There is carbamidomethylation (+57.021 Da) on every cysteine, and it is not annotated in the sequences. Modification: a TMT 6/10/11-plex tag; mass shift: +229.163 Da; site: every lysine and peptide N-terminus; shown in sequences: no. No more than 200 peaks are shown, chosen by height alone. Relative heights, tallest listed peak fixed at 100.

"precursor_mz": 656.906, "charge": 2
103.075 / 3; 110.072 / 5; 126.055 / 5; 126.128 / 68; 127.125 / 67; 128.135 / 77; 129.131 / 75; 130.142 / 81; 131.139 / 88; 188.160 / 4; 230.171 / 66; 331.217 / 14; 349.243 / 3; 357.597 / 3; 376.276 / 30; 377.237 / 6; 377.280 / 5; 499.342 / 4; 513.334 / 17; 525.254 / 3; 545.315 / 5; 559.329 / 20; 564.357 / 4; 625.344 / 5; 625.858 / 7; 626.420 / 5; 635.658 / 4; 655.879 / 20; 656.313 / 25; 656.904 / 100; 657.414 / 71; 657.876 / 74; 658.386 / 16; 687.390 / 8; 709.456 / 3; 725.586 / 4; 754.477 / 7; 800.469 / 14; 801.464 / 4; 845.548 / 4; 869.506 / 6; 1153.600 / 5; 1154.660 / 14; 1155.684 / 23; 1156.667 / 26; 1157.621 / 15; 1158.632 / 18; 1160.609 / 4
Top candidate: TIDQIHK - high
PTMs: only the fixed ones; Chemical formula: C53[13C]8H103N13[15N]2O16; Calculated mass: 1311.7916 Da; Backbone bonds with an ion: 6 of 6; Source protein: Eukaryotic translation initiation factor 4 gamma 1 (EIF4G1, Q04637); Taxon: Homo sapiens; Measured neutral mass: 1311.797 Da; Order not fixed by the main ion series: none
Interpreted peaks: 110.07 imm. H, 126.13 reporter, 127.13 reporter, 128.14 reporter, 129.13 reporter, 130.14 reporter, 131.14 reporter, 230.17 tag ion, 331.22 b(1), 376.28 y(1), 377.28 y(1) iso1, 513.33 y(2), 559.33 b(3), 626.42 y(3), 656.90 prec^2, 687.39 b(4), 754.48 y(4), 800.47 b(5), 869.51 y(5)

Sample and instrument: Sample: Homo sapiens. Synovial tissue lysed in SDT buffer (SDS, Tris, DTT), trypsin digestion, TMT labelling, high pH reversed-phase fractionation into fractions, LC-MS/MS on Q Exactive. Experimental condition: run type: fraction series; material: synovial tissue; mixed groups: rheumatoid arthritis pools and osteoarthritis pools; extract: high pH reversed-phase peptide fraction. Digested with trypsin. For these measurements the instrument was Q Exactive and fragmentation was done by HCD.